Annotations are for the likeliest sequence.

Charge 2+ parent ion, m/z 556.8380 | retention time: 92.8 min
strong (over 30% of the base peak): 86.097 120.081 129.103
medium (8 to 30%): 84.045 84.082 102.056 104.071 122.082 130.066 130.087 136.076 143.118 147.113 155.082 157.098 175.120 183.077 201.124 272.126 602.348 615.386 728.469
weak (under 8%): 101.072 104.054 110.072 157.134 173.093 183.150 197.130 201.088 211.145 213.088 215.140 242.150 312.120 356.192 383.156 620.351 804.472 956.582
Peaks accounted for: 147.113 y1, 615.386 y5, 728.469 y6, 956.582 y8, 157.098 b2, 272.126 b3, 130.087 y1-NH3, 129.103 a2, 242.150 internal-LQ, 356.192 internal-LQN, 84.045 imm(Q-NH3), 84.082 imm(K-NH3), 86.097 imm(L/I), 101.072 imm(Q)
Peptide call: GVDLLQNLIK [firm]
Modifications: none; Formula: C50H89N13O15; Monoisotopic mass: 1111.6601 Da; Mass error: +1.2 ppm; Matched intensity: 50%; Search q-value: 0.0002; Precursor neutral mass: 1111.661 Da; Residues whose order the peaks leave open: G1-V2, Q6-I9

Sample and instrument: The sample analysed here came from Homo sapiens. The sample: time: 7 h; method: label-free. Protease: trypsin. Dissociation method: HCD.